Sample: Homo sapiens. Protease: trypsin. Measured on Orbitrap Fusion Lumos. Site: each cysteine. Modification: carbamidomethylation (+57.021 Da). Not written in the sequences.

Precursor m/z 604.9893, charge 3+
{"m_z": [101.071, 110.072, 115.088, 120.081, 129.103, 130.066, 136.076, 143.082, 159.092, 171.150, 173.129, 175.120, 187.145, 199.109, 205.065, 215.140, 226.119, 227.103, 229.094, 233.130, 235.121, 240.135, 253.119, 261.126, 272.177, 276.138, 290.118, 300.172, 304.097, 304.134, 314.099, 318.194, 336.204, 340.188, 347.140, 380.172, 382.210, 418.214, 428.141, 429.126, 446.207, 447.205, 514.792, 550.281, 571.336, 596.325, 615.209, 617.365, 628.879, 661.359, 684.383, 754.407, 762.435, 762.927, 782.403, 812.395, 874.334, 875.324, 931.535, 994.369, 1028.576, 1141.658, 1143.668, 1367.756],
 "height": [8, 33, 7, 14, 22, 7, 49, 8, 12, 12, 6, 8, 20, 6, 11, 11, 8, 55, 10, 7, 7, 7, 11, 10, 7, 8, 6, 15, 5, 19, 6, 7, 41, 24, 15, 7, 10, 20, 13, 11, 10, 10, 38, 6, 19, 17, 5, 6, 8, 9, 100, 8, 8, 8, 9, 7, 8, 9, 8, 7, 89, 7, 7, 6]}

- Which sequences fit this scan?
  AAM(+15.99)GVPEIPGEKLVTER
Match confidence: high, 99%
Runners-up: none

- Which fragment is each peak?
  115.088 -> a2, 143.082 -> b2, 175.120 -> y1, 226.119 -> b3-64, 290.118 -> b3, 304.134 -> int M(+15.99)GV, 340.188 -> int PEI, 347.140 -> b4, 382.210 -> b5-64, 418.214 -> a5, 446.207 -> b5, 514.792 -> y9(2+), 571.336 -> y10(2+), 617.365 -> y5, 684.383 -> y12(2+), 762.435 -> y14(2+), 1028.576 -> y9, 1141.658 -> y10, 1367.756 -> y12

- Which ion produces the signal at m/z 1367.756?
  Ion: y12. m/z: 1367.756. Corresponds to the last 12 residues (PEIPGEKLVTER), charge 1+.

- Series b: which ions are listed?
  b2, b3, b4 and b5.

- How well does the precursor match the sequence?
  The mass error is +0.5 ppm, as the calculated m/z is 604.9890.